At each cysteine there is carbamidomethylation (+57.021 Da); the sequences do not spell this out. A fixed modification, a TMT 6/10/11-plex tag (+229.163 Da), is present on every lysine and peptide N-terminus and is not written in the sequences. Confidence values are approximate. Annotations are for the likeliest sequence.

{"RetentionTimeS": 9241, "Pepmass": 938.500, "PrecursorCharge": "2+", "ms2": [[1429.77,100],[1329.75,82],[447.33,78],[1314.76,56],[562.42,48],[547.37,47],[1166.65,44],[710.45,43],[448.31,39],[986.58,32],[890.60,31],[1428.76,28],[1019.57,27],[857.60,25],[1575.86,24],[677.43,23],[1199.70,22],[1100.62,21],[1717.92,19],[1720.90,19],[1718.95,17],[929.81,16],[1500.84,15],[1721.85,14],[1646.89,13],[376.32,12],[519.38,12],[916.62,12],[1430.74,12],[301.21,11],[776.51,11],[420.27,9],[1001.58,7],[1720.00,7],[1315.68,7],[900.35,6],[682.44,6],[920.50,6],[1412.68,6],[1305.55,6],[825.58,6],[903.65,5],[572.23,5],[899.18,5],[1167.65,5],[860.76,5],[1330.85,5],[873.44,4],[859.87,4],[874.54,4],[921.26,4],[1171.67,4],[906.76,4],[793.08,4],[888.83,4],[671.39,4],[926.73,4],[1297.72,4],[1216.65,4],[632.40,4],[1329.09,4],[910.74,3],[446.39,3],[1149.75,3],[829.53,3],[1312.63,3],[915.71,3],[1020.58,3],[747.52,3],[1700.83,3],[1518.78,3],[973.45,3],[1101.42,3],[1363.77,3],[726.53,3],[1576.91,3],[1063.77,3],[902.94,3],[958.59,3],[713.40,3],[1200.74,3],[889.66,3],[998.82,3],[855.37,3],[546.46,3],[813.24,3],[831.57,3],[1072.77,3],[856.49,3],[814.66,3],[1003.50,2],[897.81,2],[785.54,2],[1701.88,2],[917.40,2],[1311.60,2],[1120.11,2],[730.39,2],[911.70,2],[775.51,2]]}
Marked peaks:
1429.77 → b10
1329.75 → y9
447.33 → y2
1314.76 → b9
562.42 → y3
547.37 → b3
1166.65 → y8
710.45 → b4
986.58 → b6
890.60 → y6
1428.76 → y10
1019.57 → y7
857.60 → b5
1575.86 → y11
677.43 → y4
1199.70 → b8
1100.62 → b7
929.81 → precursor-H2O 2+
1500.84 → b11
376.32 → y1
519.38 → a3
1430.74 → b10 13C
301.21 → b1
776.51 → y5
420.27 → a2
1001.58 → y7-H2O
1315.68 → b9 13C
682.44 → a4
1412.68 → b10-NH3
1167.65 → y8 13C
1330.85 → y9 13C
873.44 → y6-NH3
1171.67 → a8
1297.72 → b9-NH3
829.53 → a5
1312.63 → y9-NH3
1020.58 → y7 13C
1576.91 → y11 13C
958.59 → a6
1200.74 → b8 13C
Match: AFVYFENVDDAK
Confidence: high, 99%
Other candidates: none
Modifications: only the fixed ones; Chemical formula: C82[13C]8H132N16[15N]2O25; Calculated mass: 1874.9820 Da; Matched intensity: 74%; Stretches of unproven order: none

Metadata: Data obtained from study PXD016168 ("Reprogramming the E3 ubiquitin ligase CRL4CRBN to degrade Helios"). The sample originates from Homo sapiens. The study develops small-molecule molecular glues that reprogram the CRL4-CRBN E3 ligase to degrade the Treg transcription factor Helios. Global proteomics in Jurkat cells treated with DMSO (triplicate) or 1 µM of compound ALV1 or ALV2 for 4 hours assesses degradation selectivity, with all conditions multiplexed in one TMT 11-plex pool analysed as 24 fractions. Experimental condition: run type: fraction series; strain: Jurkat; material: cells; health: T-cell acute lymphoblastic leukemia cell line; time: 4 hours; tmt channels: vehicle (DMSO) x3, ALV1 1 µM, ALV2 1 µM; fraction: 22. Cleavage enzyme: trypsin. Tandem mass spectra were obtained on Orbitrap Fusion Lumos by means of CID fragmentation. Low-resolution MS/MS; allow 0.5 m/z on fragment masses.